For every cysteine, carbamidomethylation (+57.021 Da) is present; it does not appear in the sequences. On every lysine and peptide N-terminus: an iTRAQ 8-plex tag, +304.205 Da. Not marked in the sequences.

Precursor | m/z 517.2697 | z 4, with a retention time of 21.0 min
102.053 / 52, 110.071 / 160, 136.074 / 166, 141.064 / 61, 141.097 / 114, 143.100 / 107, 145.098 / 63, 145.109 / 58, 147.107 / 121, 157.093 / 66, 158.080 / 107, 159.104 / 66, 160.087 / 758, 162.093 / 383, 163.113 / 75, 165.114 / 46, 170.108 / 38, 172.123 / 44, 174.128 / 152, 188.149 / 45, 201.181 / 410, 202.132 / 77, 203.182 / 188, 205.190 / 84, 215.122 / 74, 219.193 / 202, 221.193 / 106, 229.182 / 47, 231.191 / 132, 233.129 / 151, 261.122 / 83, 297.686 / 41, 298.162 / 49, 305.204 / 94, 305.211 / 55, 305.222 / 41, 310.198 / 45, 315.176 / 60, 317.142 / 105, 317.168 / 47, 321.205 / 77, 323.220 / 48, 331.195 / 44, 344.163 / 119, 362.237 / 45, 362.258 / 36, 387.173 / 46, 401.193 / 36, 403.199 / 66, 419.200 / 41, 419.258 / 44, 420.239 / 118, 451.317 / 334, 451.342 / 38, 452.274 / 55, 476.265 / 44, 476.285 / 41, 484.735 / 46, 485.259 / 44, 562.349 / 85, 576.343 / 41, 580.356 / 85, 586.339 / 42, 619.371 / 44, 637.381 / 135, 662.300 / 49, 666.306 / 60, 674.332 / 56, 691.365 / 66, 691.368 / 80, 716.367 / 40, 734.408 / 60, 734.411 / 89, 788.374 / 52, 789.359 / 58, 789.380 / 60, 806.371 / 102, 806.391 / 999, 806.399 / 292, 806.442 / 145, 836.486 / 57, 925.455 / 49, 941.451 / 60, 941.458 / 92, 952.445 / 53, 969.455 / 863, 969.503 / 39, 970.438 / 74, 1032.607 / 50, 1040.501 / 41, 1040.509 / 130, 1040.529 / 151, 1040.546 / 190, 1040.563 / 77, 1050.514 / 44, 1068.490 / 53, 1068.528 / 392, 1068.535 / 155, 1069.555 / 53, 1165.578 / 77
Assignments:
806.391  b4
969.455  b5
1068.528  b6
451.317  y1
136.074  Imm-Y
1040.529  a6
637.381  y3
420.239  b1
941.458  a5
580.356  y2
562.349  y2-H2O
691.368  b3
1165.578  b7
789.359  b4-NH3
674.332  b3-NH3
305.211  tag ion
788.374  b4-H2O
1050.514  b6-H2O
619.371  y3-H2O
576.343  b2
ID: DRDDYVPYTGEK (confidence 99%)
Calculated mass: 2065.0578 Da | Precursor error: -3.9 ppm | Intensity explained: 34% | Backbone bonds with an ion: 10 of 11 | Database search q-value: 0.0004 | Observed mass: 2065.050 Da | Order not shown by the fragments: Y8-T9

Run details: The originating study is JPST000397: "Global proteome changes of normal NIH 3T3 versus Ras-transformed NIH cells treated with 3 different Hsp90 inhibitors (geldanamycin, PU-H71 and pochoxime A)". The biological material was derived from Mus musculus. Recorded for this sample: material: cultured fibroblast cells; time: 24 h treatment; medium: DMEM with 10% fetal bovine serum; mixed in run: normal NIH-3T3 and Ras-transformed NIH-3T3 cells treated with vehicle (DMSO), geldanamycin, PU-H71 or pochoxime A. Proteolysis: trypsin. MS instrument: TripleTOF 5600.